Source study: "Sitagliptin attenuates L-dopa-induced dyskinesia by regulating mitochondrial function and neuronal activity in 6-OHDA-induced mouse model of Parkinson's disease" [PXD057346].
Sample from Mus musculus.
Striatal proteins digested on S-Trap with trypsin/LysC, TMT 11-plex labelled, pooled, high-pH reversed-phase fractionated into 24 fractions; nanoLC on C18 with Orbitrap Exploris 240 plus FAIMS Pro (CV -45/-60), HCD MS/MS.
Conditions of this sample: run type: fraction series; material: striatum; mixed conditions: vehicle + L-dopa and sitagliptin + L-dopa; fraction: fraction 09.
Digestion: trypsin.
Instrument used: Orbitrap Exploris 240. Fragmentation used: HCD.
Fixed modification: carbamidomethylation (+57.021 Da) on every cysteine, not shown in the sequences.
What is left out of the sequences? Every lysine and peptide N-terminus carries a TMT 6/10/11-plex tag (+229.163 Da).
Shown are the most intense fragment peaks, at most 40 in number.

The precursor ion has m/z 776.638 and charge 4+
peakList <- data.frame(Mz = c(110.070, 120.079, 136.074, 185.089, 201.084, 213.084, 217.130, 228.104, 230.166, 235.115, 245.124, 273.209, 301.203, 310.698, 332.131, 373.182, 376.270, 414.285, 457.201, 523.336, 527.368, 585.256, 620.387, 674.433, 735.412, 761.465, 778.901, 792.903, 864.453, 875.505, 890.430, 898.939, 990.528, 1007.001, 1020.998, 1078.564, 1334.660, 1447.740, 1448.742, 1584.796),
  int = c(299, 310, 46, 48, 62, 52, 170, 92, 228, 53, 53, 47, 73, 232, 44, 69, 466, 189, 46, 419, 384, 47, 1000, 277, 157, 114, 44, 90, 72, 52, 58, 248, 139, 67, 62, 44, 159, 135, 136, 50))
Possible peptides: {"ALLFSNN[Deamidated]SQELHPDPFQAEDPFK": "95%"}
Modifications: deamidation on N7
Molecular formula: C136[13C]8H213N31[15N]2O43
Monoisotopic mass: 3102.5704 Da
Intensity explained: 95%
Bonds covered: 17 of 22
Source protein: Epidermal growth factor receptor substrate 15-like 1 (Eps15l1, Q60902)
Order not fixed by the main ion series: S8-E10, P13-D14, P15-F16, Q17-A18
Explained peaks: y(1) 376.270, y(2) 523.336, y(3) 620.387, y(3)++ 310.698, y(4) 735.412, y(5) 864.453, b(1) 301.203, b(2) 414.285, b(3) 527.368, b(4) 674.433, b(5) 761.465, b(6) 875.505, b(7) 990.528, b(10) 1334.660, b(11) 1447.740, b(12) 1584.796, b(12)++ 792.903, b(14)++ 898.939, b(16)++ 1020.998, b(14)-NH3++ 890.430, a(1) 273.209, int(PD-CO) 185.089, int(AE) 201.084, int(PD) 213.084, int(PF-CO) 217.130, int(HP) 235.115, int(PF) 245.124, int(PFQ) 373.182, int(PDPF) 457.201, int(PDPFQ) 585.256, imm H 110.070, imm F 120.079, intact tag 230.166, b(11) iso1 1448.742